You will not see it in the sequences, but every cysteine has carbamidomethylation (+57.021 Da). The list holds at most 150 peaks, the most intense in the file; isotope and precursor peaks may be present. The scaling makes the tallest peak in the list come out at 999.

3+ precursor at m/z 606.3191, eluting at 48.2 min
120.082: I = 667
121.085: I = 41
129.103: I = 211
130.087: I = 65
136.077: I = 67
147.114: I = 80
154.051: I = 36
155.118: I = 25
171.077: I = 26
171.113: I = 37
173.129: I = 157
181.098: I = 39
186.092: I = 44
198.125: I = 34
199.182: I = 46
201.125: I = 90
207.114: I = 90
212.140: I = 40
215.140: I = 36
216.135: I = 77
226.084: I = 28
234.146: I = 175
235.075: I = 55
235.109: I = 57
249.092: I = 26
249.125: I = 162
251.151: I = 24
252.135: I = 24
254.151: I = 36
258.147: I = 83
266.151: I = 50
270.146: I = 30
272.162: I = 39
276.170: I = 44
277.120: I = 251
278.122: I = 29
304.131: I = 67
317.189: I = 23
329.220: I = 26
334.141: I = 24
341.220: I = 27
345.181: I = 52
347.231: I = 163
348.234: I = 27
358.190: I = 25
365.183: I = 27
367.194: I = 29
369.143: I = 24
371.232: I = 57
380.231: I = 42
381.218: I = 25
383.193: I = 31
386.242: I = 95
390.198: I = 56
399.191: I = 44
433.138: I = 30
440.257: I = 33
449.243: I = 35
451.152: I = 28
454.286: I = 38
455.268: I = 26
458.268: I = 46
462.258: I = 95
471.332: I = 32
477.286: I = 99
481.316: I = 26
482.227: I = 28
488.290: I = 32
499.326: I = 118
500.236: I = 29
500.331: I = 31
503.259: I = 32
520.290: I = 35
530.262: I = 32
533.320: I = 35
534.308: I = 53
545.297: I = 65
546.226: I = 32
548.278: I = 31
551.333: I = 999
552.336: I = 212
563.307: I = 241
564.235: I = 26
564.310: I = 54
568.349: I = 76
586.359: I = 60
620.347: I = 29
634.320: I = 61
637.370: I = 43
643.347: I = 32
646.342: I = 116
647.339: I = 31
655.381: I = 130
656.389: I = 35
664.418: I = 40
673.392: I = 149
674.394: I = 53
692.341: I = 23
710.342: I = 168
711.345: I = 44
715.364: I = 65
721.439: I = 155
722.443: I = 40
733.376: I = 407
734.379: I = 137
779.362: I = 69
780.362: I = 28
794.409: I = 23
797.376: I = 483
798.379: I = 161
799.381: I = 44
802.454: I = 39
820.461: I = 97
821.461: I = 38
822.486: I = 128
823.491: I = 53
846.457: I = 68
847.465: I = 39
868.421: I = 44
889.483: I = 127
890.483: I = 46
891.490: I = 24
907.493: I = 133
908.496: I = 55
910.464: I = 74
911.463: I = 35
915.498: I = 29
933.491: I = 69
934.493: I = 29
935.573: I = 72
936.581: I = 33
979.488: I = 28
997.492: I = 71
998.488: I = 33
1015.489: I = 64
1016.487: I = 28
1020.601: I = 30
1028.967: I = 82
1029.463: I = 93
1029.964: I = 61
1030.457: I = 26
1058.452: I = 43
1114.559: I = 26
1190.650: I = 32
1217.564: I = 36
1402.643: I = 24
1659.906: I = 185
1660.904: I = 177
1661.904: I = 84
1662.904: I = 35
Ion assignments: 120.082 [imm. F]; 121.085 [imm. F isotope]; 129.103 [y1-H2O]; 130.087 [y1-NH3]; 147.114 [y1]; 198.125 [b2-H2O]; 216.135 [b2]; 234.146 [y2]; 258.147 [int. SGL]; 329.220 [y3-H2O]; 347.231 [y3]; 348.234 [y3 isotope]; 367.194 [y7-CH4SO++]; 371.232 [int. SGLL]; 386.242 [b4]; 399.191 [y7++]; 451.152 [int. SM[Oxidation]TD]; 462.258 [y4]; 471.332 [a5]; 481.316 [b5-H2O]; 499.326 [b5]; 500.331 [b5 isotope]; 545.297 [y5-H2O]; 563.307 [y5]; 564.310 [y5 isotope]; 568.349 [b6-H2O]; 586.359 [b6]; 646.342 [y6-CH4SO]; 655.381 [b7-H2O]; 656.389 [b7-H2O isotope]; 673.392 [b7]; 674.394 [b7 isotope]; 710.342 [y6]; 711.345 [y6 isotope]; 733.376 [y7-CH4SO]; 734.379 [y7-CH4SO isotope]; 779.362 [y7-H2O]; 780.362 [y7-H2O isotope]; 797.376 [y7]; 798.379 [y7 isotope]; 799.381 [y7 2nd isotope]; 802.454 [b8-H2O]; 820.461 [b8]; 821.461 [b8 isotope]; 846.457 [y8-CH4SO]; 847.465 [y8-CH4SO isotope]; 889.483 [b9-H2O]; 890.483 [b9-H2O isotope]; 891.490 [b9-H2O 2nd isotope]; 907.493 [b9]; 908.496 [b9 isotope]; 910.464 [y8]; 911.463 [y8 isotope]; 933.491 [y9-CH4SO]; 934.493 [y9-CH4SO isotope]; 979.488 [y9-H2O]; 997.492 [y9]; 998.488 [y9 isotope]; 1190.650 [b12-CH4SO]
Call: KSGLLSSFSLSM[Oxidation]TDLSK
ID confidence: 99%
Monoisotopic mass: 1815.9288 Da; Intensity explained: 50%; Protein: Kinesin-like protein KIF16B (KIF16B, Q96L93); Taxon: Homo sapiens

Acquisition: The origin of the sample is Homo sapiens. The digest was prepared with trypsin. Peptides were fragmented with HCD.